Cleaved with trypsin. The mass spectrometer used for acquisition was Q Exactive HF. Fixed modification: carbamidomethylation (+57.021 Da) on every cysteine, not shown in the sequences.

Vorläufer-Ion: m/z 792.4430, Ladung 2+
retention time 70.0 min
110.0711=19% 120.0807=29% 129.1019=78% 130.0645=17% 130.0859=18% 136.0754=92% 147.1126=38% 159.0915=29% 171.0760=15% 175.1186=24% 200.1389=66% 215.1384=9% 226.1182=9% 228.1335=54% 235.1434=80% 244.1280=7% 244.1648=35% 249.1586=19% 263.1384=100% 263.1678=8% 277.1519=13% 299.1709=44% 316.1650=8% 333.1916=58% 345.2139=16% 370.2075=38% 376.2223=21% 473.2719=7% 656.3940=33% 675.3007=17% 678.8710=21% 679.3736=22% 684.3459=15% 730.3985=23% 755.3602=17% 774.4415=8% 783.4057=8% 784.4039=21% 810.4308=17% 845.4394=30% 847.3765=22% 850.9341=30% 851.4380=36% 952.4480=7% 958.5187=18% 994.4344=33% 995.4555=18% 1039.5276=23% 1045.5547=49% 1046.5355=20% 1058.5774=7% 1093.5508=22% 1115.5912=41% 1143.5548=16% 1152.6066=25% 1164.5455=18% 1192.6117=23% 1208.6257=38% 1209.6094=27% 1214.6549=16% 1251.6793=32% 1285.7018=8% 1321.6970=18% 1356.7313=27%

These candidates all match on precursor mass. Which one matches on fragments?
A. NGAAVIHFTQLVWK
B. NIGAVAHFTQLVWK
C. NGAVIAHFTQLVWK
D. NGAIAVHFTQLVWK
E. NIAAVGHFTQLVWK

The answer is E, NIAAVGHFTQLVWK.

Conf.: 90%
Peak assignments: 110.0711 = Imm-H; 120.0807 = Imm-F; 129.1019 = y1-H2O+; 130.0859 = y1-NH3+; 147.1126 = y1+; 159.0915 = Imm-W; 200.1389 = a2+; 228.1335 = b2+; 299.1709 = b3+; 316.1650 = y2-NH3+; 333.1916 = y2+; 370.2075 = b4+; 678.8710 = y12++; 679.3736 = y12++ iso1; 774.4415 = y6+; 810.4308 = b8+; 1039.5276 = b10+; 1058.5774 = y8+; 1115.5912 = y9+; 1152.6066 = b11+; 1214.6549 = y10+; 1251.6793 = b12+; 1285.7018 = y11+; 1356.7313 = y12+
Likely interfering peptide: VYIYSLDGTNLTPK (2+, m/z 792.42): 244.1648 = y2+; 263.1384 = b2+; 345.2139 = y3+; 376.2223 = b3+; 958.5187 = y9+; 1045.5547 = y10+; 1321.6970 = y12+